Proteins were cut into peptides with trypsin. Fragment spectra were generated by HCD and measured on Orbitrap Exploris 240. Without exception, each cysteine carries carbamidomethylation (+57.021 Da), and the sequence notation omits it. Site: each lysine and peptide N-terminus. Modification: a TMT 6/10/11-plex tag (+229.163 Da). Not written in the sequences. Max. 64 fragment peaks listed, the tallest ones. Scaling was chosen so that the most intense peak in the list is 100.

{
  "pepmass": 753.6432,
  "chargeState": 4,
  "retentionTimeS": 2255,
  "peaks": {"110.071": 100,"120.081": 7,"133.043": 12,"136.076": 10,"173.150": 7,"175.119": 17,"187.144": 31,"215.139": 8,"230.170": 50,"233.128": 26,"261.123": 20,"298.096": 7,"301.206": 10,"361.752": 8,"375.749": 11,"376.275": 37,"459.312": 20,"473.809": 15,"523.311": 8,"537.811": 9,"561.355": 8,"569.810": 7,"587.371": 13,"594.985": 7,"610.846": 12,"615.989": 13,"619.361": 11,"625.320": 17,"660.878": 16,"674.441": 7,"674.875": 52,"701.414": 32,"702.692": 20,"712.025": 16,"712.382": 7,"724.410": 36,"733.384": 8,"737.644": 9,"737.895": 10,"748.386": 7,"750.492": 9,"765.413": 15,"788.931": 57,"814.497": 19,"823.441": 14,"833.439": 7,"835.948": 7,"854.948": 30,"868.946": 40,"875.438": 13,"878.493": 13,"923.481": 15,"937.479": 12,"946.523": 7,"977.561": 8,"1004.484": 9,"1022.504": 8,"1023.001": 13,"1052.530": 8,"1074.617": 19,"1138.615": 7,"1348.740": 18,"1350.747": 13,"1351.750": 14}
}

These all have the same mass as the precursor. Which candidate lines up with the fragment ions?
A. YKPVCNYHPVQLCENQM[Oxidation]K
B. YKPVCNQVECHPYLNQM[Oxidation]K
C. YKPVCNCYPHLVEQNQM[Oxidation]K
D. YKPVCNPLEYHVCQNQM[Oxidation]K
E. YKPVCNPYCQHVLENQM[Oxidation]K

Chosen: B (YKPVCNQVECHPYLNQM[Oxidation]K).

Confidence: 99%
Peaks accounted for: 110.071 (immonium H); 133.043 (immonium C(cam)); 136.076 (immonium Y); 230.170 (intact tag); 233.128 (internal PY-CO); 261.123 (internal PY); 298.096 (internal CH); 375.749 (b2++); 376.275 (y1); 459.312 (y2-CH4SO); 473.809 (b4++); 523.311 (y2); 537.811 (y7-CH4SO++); 569.810 (y7++); 587.371 (y3-CH4SO); 610.846 (b6++); 625.320 (b11+++); 674.875 (b7++); 701.414 (y4-CH4SO); 712.025 (b13+++); 724.410 (b8++); 737.644 (parent-CH4SO++++); 737.895 (parent-CH4SO++++ M+1); 748.386 (y4-NH3); 750.492 (b2); 765.413 (y4); 788.931 (b9++); 814.497 (y5-CH4SO); 868.946 (b10++); 878.493 (y5); 937.479 (b11++); 977.561 (y6-CH4SO); 1074.617 (y7-CH4SO); 1138.615 (y7); 1348.740 (b7)
Likely interfering peptide: AVSSQMIGQK [z=2] - 561.355 (y3); 674.441 (y4); 833.439 (b6); 946.523 (b7)